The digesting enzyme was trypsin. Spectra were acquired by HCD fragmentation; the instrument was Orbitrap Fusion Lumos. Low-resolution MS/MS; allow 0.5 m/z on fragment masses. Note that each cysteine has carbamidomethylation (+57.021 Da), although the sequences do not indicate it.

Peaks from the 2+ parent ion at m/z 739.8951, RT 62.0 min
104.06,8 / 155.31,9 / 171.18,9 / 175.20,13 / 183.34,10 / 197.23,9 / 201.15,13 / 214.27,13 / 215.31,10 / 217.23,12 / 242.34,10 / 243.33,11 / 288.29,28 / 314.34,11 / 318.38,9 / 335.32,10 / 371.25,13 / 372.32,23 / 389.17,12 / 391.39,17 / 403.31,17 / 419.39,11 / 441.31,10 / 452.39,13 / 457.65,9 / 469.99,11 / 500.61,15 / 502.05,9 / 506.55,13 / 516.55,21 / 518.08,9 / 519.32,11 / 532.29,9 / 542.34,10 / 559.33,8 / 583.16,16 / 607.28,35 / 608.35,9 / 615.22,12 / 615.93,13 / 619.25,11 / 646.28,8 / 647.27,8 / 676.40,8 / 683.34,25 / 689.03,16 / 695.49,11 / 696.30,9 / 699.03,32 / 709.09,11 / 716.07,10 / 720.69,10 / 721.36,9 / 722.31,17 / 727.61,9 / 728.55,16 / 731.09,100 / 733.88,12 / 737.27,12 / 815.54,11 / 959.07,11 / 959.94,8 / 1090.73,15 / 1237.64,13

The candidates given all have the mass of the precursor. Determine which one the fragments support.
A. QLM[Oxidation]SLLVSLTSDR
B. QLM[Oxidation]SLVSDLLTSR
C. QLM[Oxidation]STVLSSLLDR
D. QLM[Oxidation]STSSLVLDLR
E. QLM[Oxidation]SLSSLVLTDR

Answer: D, QLM[Oxidation]STSSLVLDLR. b and y ions matched in the spectrum: 7 for A, 7 for B, 10 for C, 13 for D and 10 for E.

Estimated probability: 99%
Matched peaks: 731.09 = parent-H2O²⁺; 288.29 = y2; 372.32 = b3-NH3; 403.31 = y3; 728.55 = y6; 1090.73 = y10; 214.27 = a2; 175.20 = y1; 371.25 = b3-H2O; 1237.64 = y11; 389.17 = b3; 815.54 = y7; 242.34 = b2; 559.33 = b5-H2O; 646.28 = b6-H2O; 647.27 = b6-NH3